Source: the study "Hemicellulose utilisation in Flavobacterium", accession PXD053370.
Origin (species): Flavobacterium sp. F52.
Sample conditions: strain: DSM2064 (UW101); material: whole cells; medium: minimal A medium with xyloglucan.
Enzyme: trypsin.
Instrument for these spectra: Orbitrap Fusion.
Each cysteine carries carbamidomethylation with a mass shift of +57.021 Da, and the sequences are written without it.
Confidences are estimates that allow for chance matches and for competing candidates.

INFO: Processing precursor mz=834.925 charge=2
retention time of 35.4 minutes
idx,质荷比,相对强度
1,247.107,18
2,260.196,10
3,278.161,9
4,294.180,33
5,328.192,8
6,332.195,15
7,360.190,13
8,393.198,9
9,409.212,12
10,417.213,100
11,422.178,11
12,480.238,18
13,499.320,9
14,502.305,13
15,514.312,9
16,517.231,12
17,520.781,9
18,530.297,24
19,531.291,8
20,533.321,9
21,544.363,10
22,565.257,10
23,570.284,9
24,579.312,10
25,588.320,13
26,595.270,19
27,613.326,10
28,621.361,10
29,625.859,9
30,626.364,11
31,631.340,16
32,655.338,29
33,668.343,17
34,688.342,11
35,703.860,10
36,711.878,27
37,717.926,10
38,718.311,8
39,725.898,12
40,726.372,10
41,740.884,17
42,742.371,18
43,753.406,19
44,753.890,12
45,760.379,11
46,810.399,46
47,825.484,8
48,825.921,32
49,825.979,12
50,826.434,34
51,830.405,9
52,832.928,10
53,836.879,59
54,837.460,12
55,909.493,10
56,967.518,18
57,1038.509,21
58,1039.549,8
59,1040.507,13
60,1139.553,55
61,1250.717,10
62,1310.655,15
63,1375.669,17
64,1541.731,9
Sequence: [Delta:H(2)C(2)]-YGIGLTEVSKDADFK
Confidence: 85%
Competing matches: anything else (15%)
Monoisotopic mass: 1667.8407 Da; Explained intensity: 52%; Backbone bonds with an ion: 11 of 14; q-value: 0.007; Observed mass: 1667.835 Da; Order not shown by the fragments: Y1-G2, S9-K10, F14-K15
Peak labels:
247.107 → b2
294.180 → y2
332.195 → a3
360.190 → b3
409.212 → y3
417.213 → b4
480.238 → y4
502.305 → a5
530.297 → b5
570.284 → y10²⁺
595.270 → y5
613.326 → b6-H2O
631.340 → b6
655.338 → y12²⁺
688.342 → b13²⁺
711.878 → y13²⁺
742.371 → b7-H2O
760.379 → b7
810.399 → y7
825.921 → prec-H2O²⁺
1038.509 → y9
1139.553 → y10
1375.669 → b13